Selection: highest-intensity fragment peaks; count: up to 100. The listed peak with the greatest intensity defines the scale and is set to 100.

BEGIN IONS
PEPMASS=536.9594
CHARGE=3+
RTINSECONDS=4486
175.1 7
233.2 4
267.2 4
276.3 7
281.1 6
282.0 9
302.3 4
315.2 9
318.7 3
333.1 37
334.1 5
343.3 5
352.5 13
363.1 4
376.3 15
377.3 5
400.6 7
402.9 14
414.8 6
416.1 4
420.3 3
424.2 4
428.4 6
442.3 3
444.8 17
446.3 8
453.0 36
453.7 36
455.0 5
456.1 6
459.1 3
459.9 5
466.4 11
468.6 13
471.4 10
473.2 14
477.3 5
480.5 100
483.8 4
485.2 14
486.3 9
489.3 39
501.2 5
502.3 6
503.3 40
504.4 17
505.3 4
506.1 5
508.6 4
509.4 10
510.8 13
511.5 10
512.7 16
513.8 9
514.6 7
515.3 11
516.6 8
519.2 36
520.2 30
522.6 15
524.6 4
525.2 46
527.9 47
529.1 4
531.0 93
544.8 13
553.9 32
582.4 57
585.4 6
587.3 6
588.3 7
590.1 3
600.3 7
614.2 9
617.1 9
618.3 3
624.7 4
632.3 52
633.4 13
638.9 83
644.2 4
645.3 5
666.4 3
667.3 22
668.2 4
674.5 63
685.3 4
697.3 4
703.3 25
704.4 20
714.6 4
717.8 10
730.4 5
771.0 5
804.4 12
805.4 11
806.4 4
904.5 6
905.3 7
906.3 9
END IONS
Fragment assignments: 175.1: y1; 333.1: y3; 352.5: y7(2+); 402.9: y8(2+); 444.8: b6-H2O(2+); 453.7: b6(2+); 468.6: y9(2+); 480.5: b7-H2O(2+); 489.3: b7(2+); 503.3: y5; 504.4: y5 iso1; 525.2: y10(2+); 531.0: parent-H2O(3+); 544.8: b8-H2O(2+); 553.9: b8(2+); 582.4: b9(2+); 617.1: y12(2+); 632.3: y6; 633.4: y6 iso1; 638.9: b10(2+); 667.3: b11(2+); 674.5: b4; 703.3: y7; 717.8: b12(2+); 804.4: y8
Candidate peptides:
  (tmt)-FSPLMTAEGLGTR | secure
Calculated monoisotopic mass: 1607.8544 Da
Precursor mass error: +1.2 ppm
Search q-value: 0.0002
Protein match: Pyridoxal-dependent decarboxylase domain-containing protein 1 (Pdxdc1, Q99K01)
Protein positions: 459-471
Protein's organism: Mus musculus
Stretches of unproven order: S2-P3

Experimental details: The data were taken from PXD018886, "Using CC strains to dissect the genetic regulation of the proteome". Organism of origin: Mus musculus. The protease here was trypsin. Fragmentation by CID; spectra measured on Orbitrap Fusion Lumos. Fragments were measured at unit resolution, so match them within 0.5 m/z.